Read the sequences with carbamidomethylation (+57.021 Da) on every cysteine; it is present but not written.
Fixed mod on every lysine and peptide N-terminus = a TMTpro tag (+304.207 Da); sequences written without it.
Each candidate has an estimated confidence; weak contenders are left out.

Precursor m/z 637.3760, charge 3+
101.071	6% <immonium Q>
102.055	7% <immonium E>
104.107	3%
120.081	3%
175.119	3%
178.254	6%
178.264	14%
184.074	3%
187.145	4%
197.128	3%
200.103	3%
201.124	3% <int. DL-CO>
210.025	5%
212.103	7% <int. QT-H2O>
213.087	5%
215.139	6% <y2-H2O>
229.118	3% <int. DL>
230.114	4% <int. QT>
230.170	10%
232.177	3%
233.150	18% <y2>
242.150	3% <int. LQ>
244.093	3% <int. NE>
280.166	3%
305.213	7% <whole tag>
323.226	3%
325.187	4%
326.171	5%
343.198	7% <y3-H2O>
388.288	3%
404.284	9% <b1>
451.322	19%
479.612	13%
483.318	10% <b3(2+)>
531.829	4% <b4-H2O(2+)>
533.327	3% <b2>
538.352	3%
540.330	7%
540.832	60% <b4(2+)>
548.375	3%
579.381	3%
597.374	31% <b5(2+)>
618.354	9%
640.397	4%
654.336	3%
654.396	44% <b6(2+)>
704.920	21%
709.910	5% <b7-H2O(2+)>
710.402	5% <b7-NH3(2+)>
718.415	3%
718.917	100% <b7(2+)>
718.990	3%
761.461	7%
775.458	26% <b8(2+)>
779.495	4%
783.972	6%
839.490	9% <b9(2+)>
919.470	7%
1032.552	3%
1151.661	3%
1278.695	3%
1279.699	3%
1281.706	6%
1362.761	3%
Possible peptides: {"VEKDLNELQTL": "99%"}
Molecular formula: C72[13C]14H146N16[15N]4O27
Calculated mass: 1909.1017 Da
Bond coverage: 9 of 10
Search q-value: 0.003
Source protein: Troponin T, cardiac muscle (Tnnt2, P50752)
Position in protein: 108-118
Species: Mus musculus
Precursor neutral mass: 1909.106 Da
Specificity: one end was not made by the enzyme

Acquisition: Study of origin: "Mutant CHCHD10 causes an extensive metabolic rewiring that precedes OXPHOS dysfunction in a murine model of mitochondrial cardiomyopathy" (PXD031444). The analysed material came from Mus musculus. The sample: material: heart. Proteins were cut into peptides with trypsin. Instrument and fragmentation method: Orbitrap Fusion Lumos, HCD.